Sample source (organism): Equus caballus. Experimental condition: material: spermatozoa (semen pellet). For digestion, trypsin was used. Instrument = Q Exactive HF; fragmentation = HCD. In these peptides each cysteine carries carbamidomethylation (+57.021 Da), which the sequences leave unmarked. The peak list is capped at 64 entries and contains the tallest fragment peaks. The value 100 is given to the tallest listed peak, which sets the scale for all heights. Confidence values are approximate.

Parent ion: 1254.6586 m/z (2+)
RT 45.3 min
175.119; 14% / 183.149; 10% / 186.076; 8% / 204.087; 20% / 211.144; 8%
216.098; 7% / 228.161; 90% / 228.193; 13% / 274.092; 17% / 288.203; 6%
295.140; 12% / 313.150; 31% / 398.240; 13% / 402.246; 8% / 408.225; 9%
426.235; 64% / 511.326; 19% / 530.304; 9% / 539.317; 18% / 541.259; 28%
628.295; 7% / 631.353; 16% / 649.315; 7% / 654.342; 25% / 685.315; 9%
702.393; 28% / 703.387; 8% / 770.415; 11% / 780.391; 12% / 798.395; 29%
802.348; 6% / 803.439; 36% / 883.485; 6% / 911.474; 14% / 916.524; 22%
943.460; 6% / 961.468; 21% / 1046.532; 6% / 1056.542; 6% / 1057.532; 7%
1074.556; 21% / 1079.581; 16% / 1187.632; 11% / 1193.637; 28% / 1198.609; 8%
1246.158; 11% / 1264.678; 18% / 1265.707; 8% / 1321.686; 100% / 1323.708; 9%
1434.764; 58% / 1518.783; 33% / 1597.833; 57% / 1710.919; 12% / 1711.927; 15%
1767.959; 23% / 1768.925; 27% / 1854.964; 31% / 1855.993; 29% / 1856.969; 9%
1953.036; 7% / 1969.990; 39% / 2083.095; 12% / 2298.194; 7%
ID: IPSQIDSGLYLGANYLTATQNLR (99%)
Modifications: none
Chemical formula: C111H178N30O36
Calculated monoisotopic mass: 2507.3020 Da
Matched intensity: 73%
Bond coverage: 20 of 22
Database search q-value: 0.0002
Species: Equus caballus
Precursor neutral mass: 2507.303 Da
Peaks accounted for:
175.119,y1+
183.149,a2+
211.144,b2+
216.098,int(SQ)
288.203,y2+
295.140,int(PSQ-H2O)
313.150,int(PSQ)
398.240,a4+
402.246,y3+
408.225,b4-H2O+
426.235,b4+
511.326,a5+
530.304,y4+
539.317,b5+
541.259,int(PSQID)
628.295,int(PSQIDS)
631.353,y5+
654.342,b6+
702.393,y6+
780.391,b8-H2O+
798.395,b8+
803.439,y7+
883.485,a9+
911.474,b9+
916.524,y8+
1056.542,b10-H2O+
1057.532,b10-NH3+
1074.556,b10+
1079.581,y9+
1187.632,b11+
1193.637,y10+
1246.158,parent-NH3++
1264.678,y11+
1321.686,y12+
1434.764,y13+
1597.833,y14+
1710.919,y15+
1711.927,y15+ iso1
1767.959,y16+
1854.964,y17+
1969.990,y18+
2083.095,y19+
2298.194,y21+